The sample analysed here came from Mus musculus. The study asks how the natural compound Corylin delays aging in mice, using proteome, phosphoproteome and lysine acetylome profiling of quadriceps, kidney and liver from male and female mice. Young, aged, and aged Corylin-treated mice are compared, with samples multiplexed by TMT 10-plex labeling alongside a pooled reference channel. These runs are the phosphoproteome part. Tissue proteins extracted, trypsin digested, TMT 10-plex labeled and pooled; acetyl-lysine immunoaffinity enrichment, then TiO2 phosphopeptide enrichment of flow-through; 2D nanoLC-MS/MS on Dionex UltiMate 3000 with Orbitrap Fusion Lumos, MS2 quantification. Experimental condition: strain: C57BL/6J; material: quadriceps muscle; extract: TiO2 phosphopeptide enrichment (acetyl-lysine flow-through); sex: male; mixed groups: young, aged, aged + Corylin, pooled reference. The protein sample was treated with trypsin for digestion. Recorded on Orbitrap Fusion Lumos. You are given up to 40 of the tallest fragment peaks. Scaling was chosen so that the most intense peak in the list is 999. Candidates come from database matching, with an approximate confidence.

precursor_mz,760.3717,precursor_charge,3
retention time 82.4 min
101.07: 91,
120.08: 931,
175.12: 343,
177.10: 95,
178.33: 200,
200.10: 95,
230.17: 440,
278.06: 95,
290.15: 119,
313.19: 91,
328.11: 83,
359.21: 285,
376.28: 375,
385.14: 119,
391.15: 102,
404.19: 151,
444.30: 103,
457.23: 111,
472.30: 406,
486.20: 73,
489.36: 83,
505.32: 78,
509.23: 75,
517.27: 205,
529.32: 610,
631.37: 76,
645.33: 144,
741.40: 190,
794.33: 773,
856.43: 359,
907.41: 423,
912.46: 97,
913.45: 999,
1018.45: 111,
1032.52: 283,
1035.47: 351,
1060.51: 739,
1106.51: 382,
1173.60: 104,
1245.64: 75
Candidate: [TMT6plex]-EIGPN[Deamidated]DGFLAQLC[Methylthio]QLNDR, probability 0.98
Modifications: a TMT 6/10/11-plex tag on the N-terminus, deamidation on N5 and methylthio (MMTS) blocking on C13
Elemental formula: C94[13C]4H156N25[15N]O32S2
Theoretical neutral mass: 2278.0925 Da
Mass error: +0.3 ppm
Backbone bonds with an ion: 16 of 17
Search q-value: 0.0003
Protein match: Dual specificity protein phosphatase 3 (Dusp3, Q9D7X3)
Observed mass: 2278.093 Da
Matched peaks: 175.12 = y(1) +R, 290.15 = y(2) +D, 404.19 = y(3) +N, 517.27 = y(4) +L, 645.33 = y(5) +Q, 794.33 = y(6) +C[Methylthio], 907.41 = y(7) +L, 1035.47 = y(8) +Q, 1106.51 = y(9) +A, 359.21 = b(1) +[TMT6plex]-E, 472.30 = b(2) +I, 529.32 = b(3) +G, 741.40 = b(5) +PN[Deamidated], 856.43 = b(6) +D, 913.45 = b(7) +G, 1060.51 = b(8) +F, 1173.60 = b(9) +L, 1018.45 = y(8)-NH3, 509.23 = y(8)-H2O++, 444.30 = a(2), 1032.52 = a(8), 200.10 = int AQ, 278.06 = int C[Methylthio]Q, 313.19 = int LAQ, 328.11 = int PN[Deamidated]D, 385.14 = int GPN[Deamidated]D, 391.15 = int QLC[Methylthio], 101.07 = immonium Q, 120.08 = immonium F, 230.17 = tag ion